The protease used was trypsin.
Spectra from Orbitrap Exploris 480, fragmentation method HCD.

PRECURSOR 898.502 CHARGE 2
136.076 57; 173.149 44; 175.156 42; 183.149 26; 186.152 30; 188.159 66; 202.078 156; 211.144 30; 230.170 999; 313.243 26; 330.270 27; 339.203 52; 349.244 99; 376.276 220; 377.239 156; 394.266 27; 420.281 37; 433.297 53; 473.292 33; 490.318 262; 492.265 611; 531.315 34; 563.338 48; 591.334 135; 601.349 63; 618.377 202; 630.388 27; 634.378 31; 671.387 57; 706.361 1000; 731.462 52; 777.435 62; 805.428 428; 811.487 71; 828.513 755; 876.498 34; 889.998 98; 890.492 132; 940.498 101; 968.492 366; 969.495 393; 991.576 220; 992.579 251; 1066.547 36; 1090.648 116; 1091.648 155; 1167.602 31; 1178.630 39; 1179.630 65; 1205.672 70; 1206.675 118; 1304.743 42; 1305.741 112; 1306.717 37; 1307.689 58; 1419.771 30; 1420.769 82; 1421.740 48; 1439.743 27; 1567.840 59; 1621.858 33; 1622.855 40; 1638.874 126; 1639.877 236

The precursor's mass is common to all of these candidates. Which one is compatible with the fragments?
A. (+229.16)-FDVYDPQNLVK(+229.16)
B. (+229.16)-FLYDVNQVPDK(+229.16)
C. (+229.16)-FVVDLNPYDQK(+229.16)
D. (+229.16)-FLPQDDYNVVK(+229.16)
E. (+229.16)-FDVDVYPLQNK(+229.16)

Option: E; peptide: (+229.16)-FDVDVYPLQNK(+229.16). The b and y ion matches total 7 for A, 4 for B, 3 for C, 4 for D and 17 for E.

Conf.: firm, 99%
Fragment assignments: [(136.076, "imm(Y)"), (183.149, "int PL-28"), (211.144, "int PL"), (230.170, "intact tag"), (339.203, "int PLQ"), (349.244, "a1"), (376.276, "y1"), (377.239, "b1"), (473.292, "y2-17"), (490.318, "y2"), (492.265, "b2"), (563.338, "a3"), (591.334, "b3"), (601.349, "y3-17"), (618.377, "y3"), (706.361, "b4"), (731.462, "y4"), (777.435, "a5"), (805.428, "b5"), (811.487, "y5-17"), (828.513, "y5"), (889.998, "p-17^2"), (890.492, "p-17^2 13C"), (940.498, "a6"), (968.492, "b6"), (969.495, "b6 13C"), (991.576, "y6"), (992.579, "y6 13C"), (1090.648, "y7"), (1091.648, "y7 13C"), (1178.630, "b8"), (1205.672, "y8"), (1304.743, "y9"), (1419.771, "y10")]